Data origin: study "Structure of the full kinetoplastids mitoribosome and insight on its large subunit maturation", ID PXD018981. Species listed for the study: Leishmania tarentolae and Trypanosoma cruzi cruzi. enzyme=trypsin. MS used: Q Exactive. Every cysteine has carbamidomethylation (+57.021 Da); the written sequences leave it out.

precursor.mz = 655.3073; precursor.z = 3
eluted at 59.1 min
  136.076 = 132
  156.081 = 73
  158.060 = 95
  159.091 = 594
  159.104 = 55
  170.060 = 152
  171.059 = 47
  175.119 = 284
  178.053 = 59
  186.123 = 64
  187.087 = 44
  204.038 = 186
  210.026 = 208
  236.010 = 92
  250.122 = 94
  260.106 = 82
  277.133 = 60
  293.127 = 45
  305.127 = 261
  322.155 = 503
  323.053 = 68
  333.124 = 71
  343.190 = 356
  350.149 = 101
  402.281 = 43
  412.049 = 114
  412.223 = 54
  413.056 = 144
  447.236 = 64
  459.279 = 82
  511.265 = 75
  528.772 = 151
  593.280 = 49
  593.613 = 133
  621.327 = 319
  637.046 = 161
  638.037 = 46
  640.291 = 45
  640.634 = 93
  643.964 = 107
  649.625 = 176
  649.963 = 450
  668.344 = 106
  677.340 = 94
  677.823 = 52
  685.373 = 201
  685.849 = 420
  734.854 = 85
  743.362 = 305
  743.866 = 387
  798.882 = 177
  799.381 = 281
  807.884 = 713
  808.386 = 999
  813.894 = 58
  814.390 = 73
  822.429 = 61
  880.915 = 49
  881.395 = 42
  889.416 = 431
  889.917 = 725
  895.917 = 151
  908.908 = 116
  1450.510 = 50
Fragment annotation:
175.119	y1
459.279	y4
685.373	y6
343.190	y6++
822.429	y7
447.236	y8++
528.772	y9++
621.327	y11++
685.849	y12++
743.362	y13++
807.884	y14++
889.416	y15++
593.280	y15+++
350.149	b2
668.344	y6-NH3
677.340	y12-NH3++
734.854	y13-NH3++
798.882	y14-H2O++
322.155	a2
649.625	precursor-NH3+++
186.123	internal GK
511.265	internal PEAGR
136.076	imm Y
159.091	imm W
743.866	y13++ iso1
799.381	y14-H2O++ iso1
808.386	y14++ iso1
889.917	y15++ iso1
What it could be: {"WYEDEGKYAHPEAGRR": "99%"}
Modified residues: none
Elemental formula: C87H122N26O27
Calculated monoisotopic mass: 1962.8973 Da
Precursor error: +1.4 ppm
Cleavages seen: 11 of 15
Neutral mass: 1962.900 Da
Order not fixed by the main ion series: G6-K7, P11-E12, A13-R15